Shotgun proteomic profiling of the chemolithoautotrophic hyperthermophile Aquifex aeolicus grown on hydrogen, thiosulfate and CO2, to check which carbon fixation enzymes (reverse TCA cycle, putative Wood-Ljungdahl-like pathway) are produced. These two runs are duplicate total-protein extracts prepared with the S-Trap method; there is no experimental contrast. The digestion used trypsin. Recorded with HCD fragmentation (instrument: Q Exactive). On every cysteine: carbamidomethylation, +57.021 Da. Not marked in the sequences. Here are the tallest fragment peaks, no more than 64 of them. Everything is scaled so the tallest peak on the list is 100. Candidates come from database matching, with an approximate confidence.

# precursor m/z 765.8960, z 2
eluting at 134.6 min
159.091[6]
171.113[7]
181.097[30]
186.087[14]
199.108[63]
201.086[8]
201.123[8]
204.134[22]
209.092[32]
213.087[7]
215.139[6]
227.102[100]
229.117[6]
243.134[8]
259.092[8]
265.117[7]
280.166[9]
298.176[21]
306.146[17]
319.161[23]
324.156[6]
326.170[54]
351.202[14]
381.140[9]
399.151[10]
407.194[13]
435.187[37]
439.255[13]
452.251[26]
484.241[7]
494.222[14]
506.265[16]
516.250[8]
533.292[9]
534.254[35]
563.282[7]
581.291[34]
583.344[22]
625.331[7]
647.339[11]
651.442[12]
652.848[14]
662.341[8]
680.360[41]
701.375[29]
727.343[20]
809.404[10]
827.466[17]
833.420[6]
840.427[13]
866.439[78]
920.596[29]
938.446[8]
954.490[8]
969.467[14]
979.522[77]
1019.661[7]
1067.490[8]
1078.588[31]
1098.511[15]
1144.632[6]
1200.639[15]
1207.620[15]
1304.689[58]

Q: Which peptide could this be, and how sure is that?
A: EPPEVLWVETFGK
ID confidence: high
Other contenders: nothing close

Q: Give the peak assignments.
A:
204.134,y2
351.202,y3
452.251,y4
581.291,y5
680.360,y6
866.439,y7
979.522,y8
1078.588,y9
1207.620,y10
1304.689,y11
652.848,y11^2
701.375,y12^2
227.102,b2
324.156,b3
563.282,y5-18
662.341,y6-18
209.092,b2-18
306.146,b3-18
435.187,b4-18
534.254,b5-18
647.339,b6-18
833.420,b7-18
199.108,a2
201.123,int. EV-28
229.117,int. EV
326.170,int. PEV
439.255,int. PEVL
625.331,int. PEVLW
159.091,immonium W
Likely co-fragmented peptide: ALHEEFIEEMEEFETINGK [z=3] - b6 727.343, b7 840.427, b8 969.467, b9 1098.511